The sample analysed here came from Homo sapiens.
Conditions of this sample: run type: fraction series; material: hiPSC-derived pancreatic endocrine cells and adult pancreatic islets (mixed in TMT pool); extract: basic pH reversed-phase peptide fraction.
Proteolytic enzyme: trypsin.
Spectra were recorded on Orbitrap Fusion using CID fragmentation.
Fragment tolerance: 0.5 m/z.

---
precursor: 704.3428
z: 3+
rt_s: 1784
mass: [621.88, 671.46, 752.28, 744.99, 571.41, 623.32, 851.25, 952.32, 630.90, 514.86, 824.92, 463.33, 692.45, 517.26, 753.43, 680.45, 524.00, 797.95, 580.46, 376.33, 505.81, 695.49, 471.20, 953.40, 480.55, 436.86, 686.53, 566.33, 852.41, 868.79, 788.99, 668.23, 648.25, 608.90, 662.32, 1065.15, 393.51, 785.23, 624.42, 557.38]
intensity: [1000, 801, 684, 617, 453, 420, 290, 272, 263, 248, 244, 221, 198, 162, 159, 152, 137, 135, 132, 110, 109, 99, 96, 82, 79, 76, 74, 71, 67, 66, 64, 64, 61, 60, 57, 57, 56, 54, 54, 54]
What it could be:
  [+229.1629]-DGDMHSSSLTVEC[+57.0215]SK[+229.1629], confident
PTMs: a TMT 6/10/11-plex tag on the N-terminus, carbamidomethylation on C13 and a TMT 6/10/11-plex tag on K15
Chemical formula: C80[13C]8H145N21[15N]2O32S2
Theoretical neutral mass: 2110.0077 Da
Precursor mass error: -0.5 ppm
Explained intensity: 87%
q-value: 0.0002
Measured neutral mass: 2110.007 Da
Residues whose order the peaks leave open: D1-D3
Matched peaks: 376.33 -> y(1) +K[+229.1629] | 463.33 -> y(2) +S | 623.32 -> y(3) +C[+57.0215] | 752.28 -> y(4) +E | 851.25 -> y(5) +V | 952.32 -> y(6) +T | 797.95 -> y(12)++ | 517.26 -> b(3) +[+229.1629]-DGD | 648.25 -> b(4) +M | 785.23 -> b(5) +H | 436.86 -> b(6)++ +S | 524.00 -> b(8)++ +SS | 580.46 -> b(9)++ +L | 630.90 -> b(10)++ +T | 680.45 -> b(11)++ +V | 744.99 -> b(12)++ +E | 824.92 -> b(13)++ +C[+57.0215] | 788.99 -> y(12)-H2O++ | 471.20 -> b(7)-H2O++ | 514.86 -> b(8)-H2O++ | 571.41 -> b(9)-H2O++ | 621.88 -> b(10)-H2O++ | 671.46 -> b(11)-H2O++ | 624.42 -> y(3) 13C | 753.43 -> y(4) 13C | 852.41 -> y(5) 13C | 953.40 -> y(6) 13C